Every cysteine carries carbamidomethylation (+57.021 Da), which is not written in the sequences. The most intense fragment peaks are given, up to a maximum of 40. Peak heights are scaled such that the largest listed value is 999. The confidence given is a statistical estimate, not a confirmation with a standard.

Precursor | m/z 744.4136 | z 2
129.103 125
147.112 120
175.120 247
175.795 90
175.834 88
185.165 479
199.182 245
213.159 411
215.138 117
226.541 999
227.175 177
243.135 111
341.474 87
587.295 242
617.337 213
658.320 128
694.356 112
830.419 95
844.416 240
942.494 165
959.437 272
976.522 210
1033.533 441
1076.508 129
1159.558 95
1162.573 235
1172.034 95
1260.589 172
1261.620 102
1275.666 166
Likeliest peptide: LVLEGPYVIQSNR, probability 0.99
Monoisotopic mass: 1486.8144 Da; Precursor error: -1.2 ppm; Bonds covered: 6 of 12; Neutral mass: 1486.813 Da
Ion assignments: 175.120 is y1, 185.165 is a2, 213.159 is b2, 617.337 is y5, 976.522 is y8, 1033.533 is y9, 1162.573 is y10, 1275.666 is y11

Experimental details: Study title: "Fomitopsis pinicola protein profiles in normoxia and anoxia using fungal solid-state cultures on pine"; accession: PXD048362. Material from Fomitopsis pinicola was analysed. Peptides were generated by digestion with trypsin. Note that the instrument was Orbitrap Exploris 480.